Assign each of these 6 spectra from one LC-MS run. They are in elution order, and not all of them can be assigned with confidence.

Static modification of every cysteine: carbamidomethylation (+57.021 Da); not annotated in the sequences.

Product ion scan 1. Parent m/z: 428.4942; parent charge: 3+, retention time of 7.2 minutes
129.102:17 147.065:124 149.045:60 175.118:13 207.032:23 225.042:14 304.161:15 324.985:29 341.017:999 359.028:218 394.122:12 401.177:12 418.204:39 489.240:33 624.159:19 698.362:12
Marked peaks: no assignments
Possible sequences: no reliable match

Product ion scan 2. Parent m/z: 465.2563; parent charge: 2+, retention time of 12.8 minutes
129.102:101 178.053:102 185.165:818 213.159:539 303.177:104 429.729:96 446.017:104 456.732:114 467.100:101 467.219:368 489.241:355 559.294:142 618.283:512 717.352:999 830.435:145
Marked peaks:
ion	m/z
a2	185.165
b2	213.159
y2	303.177
y4	489.241
y5	618.283
y6	717.352
y7	830.435
Possible sequences: {"VLVEGEQR": "95%"}

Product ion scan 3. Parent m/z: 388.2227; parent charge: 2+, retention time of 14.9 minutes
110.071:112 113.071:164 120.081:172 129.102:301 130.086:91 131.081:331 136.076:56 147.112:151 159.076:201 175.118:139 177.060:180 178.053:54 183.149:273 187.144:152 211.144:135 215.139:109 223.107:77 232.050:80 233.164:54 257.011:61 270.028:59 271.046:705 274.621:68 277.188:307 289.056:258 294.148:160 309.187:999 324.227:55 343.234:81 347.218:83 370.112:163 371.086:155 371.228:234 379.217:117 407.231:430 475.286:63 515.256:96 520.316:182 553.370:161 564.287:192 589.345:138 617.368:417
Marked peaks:
ion	m/z
y1-H2O	129.102
y1-NH3	130.086
a2	131.081
y1	147.112
b2	159.076
y5-CH4SO++	277.188
y2	294.148
y5++	309.187
int PIL	324.227
y3-CH4SO	343.234
p-H2O++	379.217
y3	407.231
y4	520.316
y5-CH4SO	553.370
y5	617.368
Possible sequences: {"GTPILM[Oxidation]K": "60%", "GTPIIM[Oxidation]K": "25%", "none of these": "15%"}

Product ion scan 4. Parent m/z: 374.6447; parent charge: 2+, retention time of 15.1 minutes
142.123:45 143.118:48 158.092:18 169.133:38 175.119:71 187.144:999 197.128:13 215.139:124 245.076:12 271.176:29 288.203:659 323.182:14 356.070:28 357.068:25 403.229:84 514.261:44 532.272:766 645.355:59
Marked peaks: no assignments
Possible sequences: unidentified

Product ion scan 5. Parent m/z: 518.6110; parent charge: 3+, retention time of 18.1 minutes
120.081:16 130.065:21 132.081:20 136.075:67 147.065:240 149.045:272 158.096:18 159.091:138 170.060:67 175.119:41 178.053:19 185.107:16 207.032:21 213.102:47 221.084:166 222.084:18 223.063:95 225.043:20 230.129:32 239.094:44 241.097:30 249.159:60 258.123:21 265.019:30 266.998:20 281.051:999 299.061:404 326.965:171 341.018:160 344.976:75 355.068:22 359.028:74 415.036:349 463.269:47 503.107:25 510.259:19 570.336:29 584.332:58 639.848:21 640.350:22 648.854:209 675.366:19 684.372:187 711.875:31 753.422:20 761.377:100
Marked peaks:
ion	m/z
Imm-W	159.091
y1	175.119
a2	230.129
b2	258.123
y8++	463.269
y5	570.336
y10++	584.332
y11-H2O++	639.848
y11-H2O++ 13C	640.350
y11++	648.854
y12-H2O++	675.366
y12++	684.372
Possible sequences: {"WAEEIAQRPAVQR": "98%"}

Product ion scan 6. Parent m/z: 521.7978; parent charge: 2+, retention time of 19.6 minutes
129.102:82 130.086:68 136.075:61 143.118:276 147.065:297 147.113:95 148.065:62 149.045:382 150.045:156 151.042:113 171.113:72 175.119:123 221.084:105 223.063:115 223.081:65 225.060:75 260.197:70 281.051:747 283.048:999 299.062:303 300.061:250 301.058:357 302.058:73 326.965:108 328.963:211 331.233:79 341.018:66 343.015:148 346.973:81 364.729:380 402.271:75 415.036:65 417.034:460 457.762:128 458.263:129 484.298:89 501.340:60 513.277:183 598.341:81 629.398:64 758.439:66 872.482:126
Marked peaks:
ion	m/z
y1-H2O	129.102
y1-NH3	130.086
a2	143.118
y1	147.113
b2	171.113
y2	260.197
y3	331.233
y4	402.271
y5	501.340
y6	629.398
y7	758.439
y8	872.482
Possible sequences: {"GLNEQVAALK": "99%"}

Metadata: The sample: material: biological traces on historical clothing; extract: SDS-PAGE single band, trypsin digest. The protease used was trypsin. Measurements were performed with Orbitrap Astral as the instrument.